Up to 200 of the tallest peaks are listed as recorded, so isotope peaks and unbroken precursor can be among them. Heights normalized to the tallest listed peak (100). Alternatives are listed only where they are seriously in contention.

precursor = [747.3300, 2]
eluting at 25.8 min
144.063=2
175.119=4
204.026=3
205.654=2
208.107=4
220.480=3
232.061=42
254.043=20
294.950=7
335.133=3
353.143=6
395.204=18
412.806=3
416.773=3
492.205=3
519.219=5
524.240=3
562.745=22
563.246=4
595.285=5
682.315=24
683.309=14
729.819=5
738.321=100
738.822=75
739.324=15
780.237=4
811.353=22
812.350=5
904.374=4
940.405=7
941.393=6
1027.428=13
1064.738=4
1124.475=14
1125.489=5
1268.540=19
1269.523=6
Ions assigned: 175.119 y1, 395.204 y3, 524.240 y4, 595.285 y5, 682.315 y6, 811.353 y7, 940.405 y8, 1027.428 y9, 1124.475 y10, 562.745 y10^2, 1268.540 y12, 683.309 b7, 208.107 b2-H2O, 353.143 b4-NH3, 738.321 parent-H2O^2, 563.246 y10^2 isotope, 738.822 parent-H2O^2 isotope, 739.324 parent-H2O^2 2nd isotope, 812.350 y7 isotope
Possible identities: {"QPSGPSEESAEGYR": "99%"}
PTMs: none | Elemental formula: C61H92N18O26 | Precursor mass error: +1.6 ppm | Share of listed intensity explained: 74% | Backbone bonds with an ion: 10 of 13 | Taxon: Homo sapiens | Observed mass: 1492.645 Da

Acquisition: Taxonomy: Homo sapiens. Digest: trypsin. Frag. method: HCD.